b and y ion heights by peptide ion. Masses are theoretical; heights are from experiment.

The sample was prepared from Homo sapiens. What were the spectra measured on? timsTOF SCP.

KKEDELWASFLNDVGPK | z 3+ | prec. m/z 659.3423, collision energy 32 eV
257.1972: 350 b2
400.2554: 328 y4
500.7585: 1000 b8²⁺
629.3253: 497 y6
742.4094: 55 y7
976.5098: 475 y9
1000.5098: 191 b8
1047.5470: 49 y10

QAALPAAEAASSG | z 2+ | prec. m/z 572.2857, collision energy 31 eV
250.1034: 293 y3
271.1401: 556 b3
384.2242: 507 b4
392.1776: 517 y5
521.2202: 312 y6
552.3140: 312 b6
592.2573: 1000 y7
623.3511: 317 b7
752.3937: 620 b8
760.3472: 463 y9
823.4308: 634 b9
944.4683: 683 y11

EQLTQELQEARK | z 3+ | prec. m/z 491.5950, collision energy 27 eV
258.1085: 745 b2
372.7218: 792 y6²⁺
374.2510: 483 y3
437.2431: 939 y7²⁺
503.2936: 322 y4
551.7962: 638 y9²⁺
608.3383: 1000 y10²⁺
631.3522: 550 y5
842.4254: 436 b7
873.4789: 919 y7
1170.5637: 154 b10